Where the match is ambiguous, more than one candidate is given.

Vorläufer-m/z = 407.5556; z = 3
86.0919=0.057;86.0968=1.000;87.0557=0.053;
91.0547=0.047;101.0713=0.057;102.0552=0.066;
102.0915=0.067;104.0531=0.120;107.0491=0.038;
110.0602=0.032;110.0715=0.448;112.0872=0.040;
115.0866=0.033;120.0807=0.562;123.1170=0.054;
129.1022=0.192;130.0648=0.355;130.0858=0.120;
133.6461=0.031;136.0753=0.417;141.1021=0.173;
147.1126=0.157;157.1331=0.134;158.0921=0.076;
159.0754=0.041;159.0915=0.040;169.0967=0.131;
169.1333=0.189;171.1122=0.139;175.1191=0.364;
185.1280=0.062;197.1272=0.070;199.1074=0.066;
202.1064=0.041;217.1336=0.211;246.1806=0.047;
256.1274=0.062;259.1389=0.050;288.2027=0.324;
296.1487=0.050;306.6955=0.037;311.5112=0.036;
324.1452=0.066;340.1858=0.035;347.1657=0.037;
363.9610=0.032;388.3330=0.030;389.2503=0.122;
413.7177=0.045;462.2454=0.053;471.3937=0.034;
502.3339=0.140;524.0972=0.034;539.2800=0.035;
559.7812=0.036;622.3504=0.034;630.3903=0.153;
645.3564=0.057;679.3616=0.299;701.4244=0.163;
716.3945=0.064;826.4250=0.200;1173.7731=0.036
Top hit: TPVPFGGPH(+57.02)VR
Match probability: 70%
Neutral mass: 1219.645 Da
Peak identities:
imm(H)	110.0715
imm(R-17)	112.0872
imm(F)	120.0807
y1-17	158.0921
a2	171.1122
y1	175.1191
b2	199.1074
y6^2	340.1858
y7^2	413.7177
y8^2	462.2454
y5	622.3504
y6	679.3616
y7	826.4250

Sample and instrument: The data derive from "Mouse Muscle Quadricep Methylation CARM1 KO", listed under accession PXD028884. The sample was prepared from Mus musculus. Experimental condition: material: quadriceps muscle; genotype: CARM1 muscle knockout; extract: monomethyl arginine immunoaffinity enrichment. Digestion of the proteins employed trypsin. MS2 spectra: HCD, acquired on Q Exactive HF.